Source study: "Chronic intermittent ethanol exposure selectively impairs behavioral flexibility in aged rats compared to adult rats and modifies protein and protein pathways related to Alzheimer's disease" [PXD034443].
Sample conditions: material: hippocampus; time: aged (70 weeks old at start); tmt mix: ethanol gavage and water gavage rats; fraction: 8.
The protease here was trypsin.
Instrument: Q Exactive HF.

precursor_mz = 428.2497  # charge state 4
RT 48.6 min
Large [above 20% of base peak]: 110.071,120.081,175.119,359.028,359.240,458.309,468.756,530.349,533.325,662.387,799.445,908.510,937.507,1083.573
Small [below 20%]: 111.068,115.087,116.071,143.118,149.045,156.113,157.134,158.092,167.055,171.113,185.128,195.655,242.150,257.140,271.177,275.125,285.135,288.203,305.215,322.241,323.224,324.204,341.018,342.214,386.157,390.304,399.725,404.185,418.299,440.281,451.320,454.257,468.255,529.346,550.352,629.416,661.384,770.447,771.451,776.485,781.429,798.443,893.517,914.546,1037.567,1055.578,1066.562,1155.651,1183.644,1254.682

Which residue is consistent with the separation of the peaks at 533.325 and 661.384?
Observed difference: 128.059. Matching residue: glutamine (Q). Residue mass: 128.059.

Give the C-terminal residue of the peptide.
R, that is, arginine.

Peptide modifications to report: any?
Yes, it has a TMTpro tag on the N-terminus.

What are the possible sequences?
(+304.21)-IDQHHFVAVALR (near certain, 99%)

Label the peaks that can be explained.
110.071 [imm H] | 120.081 [imm F] | 143.118 [int(VA-CO)] | 157.134 [int(AL-CO)] | 158.092 [y1-NH3] | 171.113 [int(VA)] | 175.119 [y1] | 185.128 [int(AL)] | 242.150 [int(AVA)] | 257.140 [int(HF-CO)] | 271.177 [y2-NH3] | 275.125 [int(HH)] | 285.135 [int(HF)] | 288.203 [y2] | 305.215 [intact tag] | 342.214 [y3-NH3] | 359.240 [y3] | 390.304 [a1] | 399.725 [b4 2+] | 418.299 [b1] | 458.309 [y4] | 468.255 [b5 2+] | 529.346 [y5] | 533.325 [b2] | 661.384 [b3] | 770.447 [a4] | 798.443 [b4]

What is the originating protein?
L-aminoadipate-semialdehyde dehydrogenase-phosphopantetheinyl transferase (Aasdhppt, B2RYJ4), residues 235 to 246 (shared; other genes: 1).

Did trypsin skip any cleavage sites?
None present.

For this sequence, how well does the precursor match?
Calculated m/z: 428.2497; error: 0.0 ppm.